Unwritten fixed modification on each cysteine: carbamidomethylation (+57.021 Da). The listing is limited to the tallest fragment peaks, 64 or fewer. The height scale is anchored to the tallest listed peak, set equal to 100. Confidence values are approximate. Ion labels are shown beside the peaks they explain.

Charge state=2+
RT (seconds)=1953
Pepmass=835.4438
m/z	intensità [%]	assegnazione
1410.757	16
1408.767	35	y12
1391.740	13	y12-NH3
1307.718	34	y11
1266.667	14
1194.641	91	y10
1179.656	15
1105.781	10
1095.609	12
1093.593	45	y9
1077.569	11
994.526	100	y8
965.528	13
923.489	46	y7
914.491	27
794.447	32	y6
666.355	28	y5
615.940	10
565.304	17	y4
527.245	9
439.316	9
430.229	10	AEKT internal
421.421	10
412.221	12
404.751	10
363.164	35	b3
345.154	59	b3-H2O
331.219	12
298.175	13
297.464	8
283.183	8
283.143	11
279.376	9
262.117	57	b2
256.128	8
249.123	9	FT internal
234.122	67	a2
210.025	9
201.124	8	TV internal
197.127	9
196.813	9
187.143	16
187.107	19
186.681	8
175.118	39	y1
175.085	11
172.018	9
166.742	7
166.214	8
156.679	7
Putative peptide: NFTLTVAEKTYLNR
ID confidence: firm
Monoisotopic mass: 1668.8835 Da; Share of listed intensity explained: 67%; Bond coverage: 10 of 13; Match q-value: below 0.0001; Source protein: PKD domain containing protein (Fjoh_1873, A5FIR6); Position in protein: 244-257; Observed mass: 1668.873 Da; Order not shown by the fragments: N1-F2, Y11-N13

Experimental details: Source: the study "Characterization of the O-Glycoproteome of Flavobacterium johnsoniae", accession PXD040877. Sample organism: Flavobacterium johnsoniae UW101. Recorded for this sample: strain: UW101; material: soluble fraction; extract: SDS-PAGE gel bands, trypsin digest. Cleavage enzyme: trypsin. These spectra were measured on Orbitrap Fusion Lumos.